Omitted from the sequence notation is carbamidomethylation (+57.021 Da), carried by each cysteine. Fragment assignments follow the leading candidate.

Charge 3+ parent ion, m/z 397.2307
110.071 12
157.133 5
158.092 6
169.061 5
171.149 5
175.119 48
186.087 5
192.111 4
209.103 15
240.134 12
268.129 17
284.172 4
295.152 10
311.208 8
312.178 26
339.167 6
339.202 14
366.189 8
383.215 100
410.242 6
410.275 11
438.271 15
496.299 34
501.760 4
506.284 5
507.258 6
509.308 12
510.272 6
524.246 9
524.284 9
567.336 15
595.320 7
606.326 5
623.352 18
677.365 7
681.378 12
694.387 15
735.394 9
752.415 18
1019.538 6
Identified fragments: imm. H at 110.071, y1-NH3 at 158.092, a2 at 171.149, y1 at 175.119, int AN at 186.087, y3(2+) at 192.111, int AH at 209.103, int VT[Dehydrated]G at 240.134, y5(2+) at 284.172, y2-NH3 at 295.152, a4 at 311.208, y2 at 312.178, b4 at 339.202, y3-NH3 at 366.189, y3 at 383.215, a5 at 410.275, b5 at 438.271, y4 at 496.299, b6 at 509.308, y5 at 567.336, b7-NH3 at 606.326, b7 at 623.352, b8-NH3 at 677.365, y6 at 681.378, b8 at 694.387, y7-NH3 at 735.394, y7 at 752.415
Suggested sequence: VVT[Dehydrated]GVANALAHR
P(correct): 80%
Observed mass: 1188.670 Da

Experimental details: Organism: Homo sapiens. Enzyme used for proteolysis: trypsin. Acquisition instrument: Q Exactive.